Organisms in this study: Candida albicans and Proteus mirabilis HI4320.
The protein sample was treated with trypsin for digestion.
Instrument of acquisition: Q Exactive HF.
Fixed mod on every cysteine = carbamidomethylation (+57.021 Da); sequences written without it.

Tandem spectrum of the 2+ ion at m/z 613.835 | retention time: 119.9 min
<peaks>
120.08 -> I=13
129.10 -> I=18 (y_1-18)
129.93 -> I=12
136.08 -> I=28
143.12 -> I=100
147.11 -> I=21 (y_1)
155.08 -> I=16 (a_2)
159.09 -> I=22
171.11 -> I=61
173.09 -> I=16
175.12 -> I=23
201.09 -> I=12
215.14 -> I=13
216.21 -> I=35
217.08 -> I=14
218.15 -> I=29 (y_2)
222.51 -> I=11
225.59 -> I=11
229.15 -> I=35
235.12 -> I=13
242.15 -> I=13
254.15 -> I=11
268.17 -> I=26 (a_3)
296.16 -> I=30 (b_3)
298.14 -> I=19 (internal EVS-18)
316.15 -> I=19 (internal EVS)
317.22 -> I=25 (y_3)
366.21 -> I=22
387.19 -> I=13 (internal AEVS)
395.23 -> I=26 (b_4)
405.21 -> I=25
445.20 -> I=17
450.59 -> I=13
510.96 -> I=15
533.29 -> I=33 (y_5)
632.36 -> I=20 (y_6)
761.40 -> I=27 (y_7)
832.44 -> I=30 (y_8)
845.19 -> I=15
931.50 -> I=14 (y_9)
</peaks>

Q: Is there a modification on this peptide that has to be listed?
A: Yes. Modification list: cyclisation to pyroglutamate on the N-terminus.

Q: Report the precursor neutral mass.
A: Multiplying (m/z − 1.00728) by 2 gives a neutral mass of 1225.655 Da.

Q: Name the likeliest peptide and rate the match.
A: [Gln->pyro-Glu]-QAIVAEVSEVAK - secure

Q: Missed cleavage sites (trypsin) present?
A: None.

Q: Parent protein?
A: Large ribosomal subunit protein uL10 (rplJ, B4EYV1, Proteus mirabilis), residues 9 to 20.